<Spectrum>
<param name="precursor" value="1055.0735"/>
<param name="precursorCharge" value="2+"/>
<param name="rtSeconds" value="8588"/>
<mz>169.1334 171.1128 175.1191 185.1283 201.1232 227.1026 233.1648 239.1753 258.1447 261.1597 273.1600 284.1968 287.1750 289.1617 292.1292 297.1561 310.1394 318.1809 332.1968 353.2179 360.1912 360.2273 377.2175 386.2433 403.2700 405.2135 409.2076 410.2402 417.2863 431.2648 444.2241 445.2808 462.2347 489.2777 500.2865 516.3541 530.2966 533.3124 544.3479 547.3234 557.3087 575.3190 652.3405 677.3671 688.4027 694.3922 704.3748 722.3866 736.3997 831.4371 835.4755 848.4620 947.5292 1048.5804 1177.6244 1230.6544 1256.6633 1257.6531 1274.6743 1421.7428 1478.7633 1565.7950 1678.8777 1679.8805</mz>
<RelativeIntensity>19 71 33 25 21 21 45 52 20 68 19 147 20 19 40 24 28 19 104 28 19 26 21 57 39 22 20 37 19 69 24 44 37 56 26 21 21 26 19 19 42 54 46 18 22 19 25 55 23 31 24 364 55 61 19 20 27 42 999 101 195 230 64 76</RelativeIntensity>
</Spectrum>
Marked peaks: 175.1191 (y1 +R), 289.1617 (y2 +N), 489.2777 (y4 +TV), 652.3405 (y5 +Y), 848.4620 (y7 +PV), 947.5292 (y8 +V), 1048.5804 (y9 +T), 1177.6244 (y10 +E), 1274.6743 (y11 +P), 1421.7428 (y12 +F), 1478.7633 (y13 +G), 1565.7950 (y14 +S), 1678.8777 (y15 +L), 171.1128 (b2 +VA), 284.1968 (b3 +L), 431.2648 (b4 +F), 544.3479 (b5 +L), 688.4027 (b7 +SG), 835.4755 (b8 +F), 831.4371 (y7-17), 1256.6633 (y11-18), 1257.6531 (y11-17), 403.2700 (a4), 516.3541 (a5), 185.1283 (internal-AL), 201.1232 (internal-LS), 227.1026 (internal-PE), 233.1648 (internal-LF-28), 258.1447 (internal-LSG), 261.1597 (internal-LF), 292.1292 (internal-SGF), 332.1968 (internal-ALF), 360.1912 (internal-PVY), 405.2135 (internal-FLSG), 445.2808 (internal-ALFL), 1679.8805 (y15 M+1)
Putative peptide: VALFLSGFPETVPVYTVNR
Match probability: 0.99
Modified residues: none
Chemical formula: C100H153N23O27
Precursor mass error: +0.9 ppm
Matched intensity: 80%
Residues whose order the peaks leave open: V1-A2, P13-V14, T16-V17

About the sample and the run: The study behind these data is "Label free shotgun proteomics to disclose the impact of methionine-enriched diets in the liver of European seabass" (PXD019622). The specimen is from Dicentrarchus labrax. Digestion protease: trypsin. Tandem mass spectra were obtained on Q Exactive.